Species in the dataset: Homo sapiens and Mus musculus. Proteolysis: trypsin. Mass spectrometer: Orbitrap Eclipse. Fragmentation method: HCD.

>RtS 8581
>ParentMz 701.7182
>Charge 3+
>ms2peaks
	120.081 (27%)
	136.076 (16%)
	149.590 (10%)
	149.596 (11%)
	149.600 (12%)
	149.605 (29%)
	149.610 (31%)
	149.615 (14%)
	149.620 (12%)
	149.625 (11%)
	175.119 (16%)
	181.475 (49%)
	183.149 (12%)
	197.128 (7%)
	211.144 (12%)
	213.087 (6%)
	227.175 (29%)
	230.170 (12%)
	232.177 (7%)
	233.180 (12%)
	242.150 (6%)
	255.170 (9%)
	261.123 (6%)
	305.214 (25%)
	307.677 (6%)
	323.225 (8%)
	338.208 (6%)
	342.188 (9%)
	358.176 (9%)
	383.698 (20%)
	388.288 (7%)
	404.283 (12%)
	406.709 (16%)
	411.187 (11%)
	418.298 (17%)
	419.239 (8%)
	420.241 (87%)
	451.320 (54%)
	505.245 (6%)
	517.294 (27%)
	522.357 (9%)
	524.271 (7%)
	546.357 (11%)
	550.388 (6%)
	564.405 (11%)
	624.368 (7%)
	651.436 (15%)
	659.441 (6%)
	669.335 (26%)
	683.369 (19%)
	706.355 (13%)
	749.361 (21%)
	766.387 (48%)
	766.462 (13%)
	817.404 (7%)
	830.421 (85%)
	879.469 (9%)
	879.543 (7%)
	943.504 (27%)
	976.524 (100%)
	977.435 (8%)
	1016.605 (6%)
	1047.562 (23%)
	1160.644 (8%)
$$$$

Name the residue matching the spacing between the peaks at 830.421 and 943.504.
They sit 113.083 apart, and that matches leucine or isoleucine (L/I) (residue mass 113.084).

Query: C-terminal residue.
Arginine [R].

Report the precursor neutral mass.
2102.133 Da, found by subtracting 1.00728 from the m/z and multiplying the difference by 3.

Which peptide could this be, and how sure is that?
(+304.21)-DPPSELLAPLPPYFSR
Posterior probability: 99%
Other possibilities: -

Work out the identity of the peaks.
  120.081 imm F
  136.076 imm Y
  175.119 y1
  183.149 int. PL-CO
  211.144 int. PL
  227.175 int. LL
  261.123 int. PY
  305.214 cleaved tag
  358.176 int. PPY
  383.698 y6++
  411.187 int. PPSE
  420.241 b1
  505.245 int. PPYF
  517.294 b2
  524.271 int. PPSEL
  669.335 y5
  683.369 b4-H2O
  749.361 y6-NH3
  766.387 y6
  830.421 b5
  879.469 y7
  943.504 b6
  976.524 y8
  1047.562 y9
  1160.644 y10